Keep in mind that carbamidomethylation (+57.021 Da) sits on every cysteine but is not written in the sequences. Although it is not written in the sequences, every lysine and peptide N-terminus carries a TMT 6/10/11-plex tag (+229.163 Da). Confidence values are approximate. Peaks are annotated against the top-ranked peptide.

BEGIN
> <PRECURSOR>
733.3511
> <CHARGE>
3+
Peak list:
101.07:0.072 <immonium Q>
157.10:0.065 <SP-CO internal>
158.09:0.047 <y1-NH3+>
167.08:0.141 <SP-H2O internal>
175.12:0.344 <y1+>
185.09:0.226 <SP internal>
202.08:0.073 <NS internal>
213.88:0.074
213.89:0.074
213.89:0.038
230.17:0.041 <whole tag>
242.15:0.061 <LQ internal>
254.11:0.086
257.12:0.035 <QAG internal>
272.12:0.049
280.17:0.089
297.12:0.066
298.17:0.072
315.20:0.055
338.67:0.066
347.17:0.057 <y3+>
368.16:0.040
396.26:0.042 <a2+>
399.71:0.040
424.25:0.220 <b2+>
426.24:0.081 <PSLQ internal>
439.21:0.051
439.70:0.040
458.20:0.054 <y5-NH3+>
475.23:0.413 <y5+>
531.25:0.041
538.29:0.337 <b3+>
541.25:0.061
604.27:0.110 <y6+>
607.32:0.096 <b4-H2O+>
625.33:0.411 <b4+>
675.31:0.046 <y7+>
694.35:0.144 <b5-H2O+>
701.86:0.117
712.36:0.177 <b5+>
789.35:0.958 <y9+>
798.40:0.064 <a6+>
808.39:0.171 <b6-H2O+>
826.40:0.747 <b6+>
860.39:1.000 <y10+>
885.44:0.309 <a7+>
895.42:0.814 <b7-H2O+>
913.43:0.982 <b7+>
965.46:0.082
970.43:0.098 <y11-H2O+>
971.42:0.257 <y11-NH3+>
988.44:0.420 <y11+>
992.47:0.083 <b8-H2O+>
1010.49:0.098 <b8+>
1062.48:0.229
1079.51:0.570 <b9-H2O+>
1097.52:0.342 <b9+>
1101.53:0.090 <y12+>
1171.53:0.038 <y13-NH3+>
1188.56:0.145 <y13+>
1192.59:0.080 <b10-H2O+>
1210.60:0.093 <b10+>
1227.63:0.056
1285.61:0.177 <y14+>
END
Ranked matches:
1. GHNSSNSPSLQAGGAEGAGDR [0.99]
Modifications: only the fixed ones; Elemental formula: C84[13C]4H141N30[15N]O35; Theoretical neutral mass: 2197.0311 Da; Share of listed intensity explained: 88%; Bond coverage: 16 of 20; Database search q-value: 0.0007

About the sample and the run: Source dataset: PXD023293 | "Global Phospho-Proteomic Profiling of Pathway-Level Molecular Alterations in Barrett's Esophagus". Organism(s): Homo sapiens. Sample conditions: material: esophageal biopsy; multiplexed: Barrett's esophagus, paired adjacent normal and non-Barrett's control biopsies. enzyme=trypsin. Acquisition was done on Q Exactive HF-X. Note that fragments of known charge are reported as if singly charged.